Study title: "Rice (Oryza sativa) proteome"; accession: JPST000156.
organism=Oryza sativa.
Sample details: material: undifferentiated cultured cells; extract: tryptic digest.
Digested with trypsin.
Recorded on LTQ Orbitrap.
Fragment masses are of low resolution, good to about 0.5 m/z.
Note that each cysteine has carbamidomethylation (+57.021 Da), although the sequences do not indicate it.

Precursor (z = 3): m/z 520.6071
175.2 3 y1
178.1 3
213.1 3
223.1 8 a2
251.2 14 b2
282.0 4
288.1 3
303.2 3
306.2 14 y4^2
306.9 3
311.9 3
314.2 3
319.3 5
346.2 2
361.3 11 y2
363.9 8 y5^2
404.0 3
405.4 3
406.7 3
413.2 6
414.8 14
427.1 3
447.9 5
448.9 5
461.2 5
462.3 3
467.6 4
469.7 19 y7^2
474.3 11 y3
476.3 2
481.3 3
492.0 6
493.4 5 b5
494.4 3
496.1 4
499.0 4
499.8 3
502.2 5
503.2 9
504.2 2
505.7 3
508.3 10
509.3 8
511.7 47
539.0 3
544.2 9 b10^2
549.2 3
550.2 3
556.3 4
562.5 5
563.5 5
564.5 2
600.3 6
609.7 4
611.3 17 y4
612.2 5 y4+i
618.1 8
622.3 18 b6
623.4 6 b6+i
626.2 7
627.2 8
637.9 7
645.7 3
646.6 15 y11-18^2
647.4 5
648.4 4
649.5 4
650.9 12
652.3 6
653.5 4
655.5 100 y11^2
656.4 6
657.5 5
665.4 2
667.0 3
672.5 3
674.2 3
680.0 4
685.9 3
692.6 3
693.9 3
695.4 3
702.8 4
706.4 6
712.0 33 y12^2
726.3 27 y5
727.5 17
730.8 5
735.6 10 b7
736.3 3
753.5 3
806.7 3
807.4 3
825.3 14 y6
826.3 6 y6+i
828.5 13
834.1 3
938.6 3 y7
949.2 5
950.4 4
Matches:
* HIGQGEIVDHLWR (99%)
Mods: none
Molecular formula: C70H106N22O19
Monoisotopic mass: 1558.8005 Da
Mass error: -0.6 ppm
Share of listed intensity explained: 47%
Stretches of unproven order: G3-G5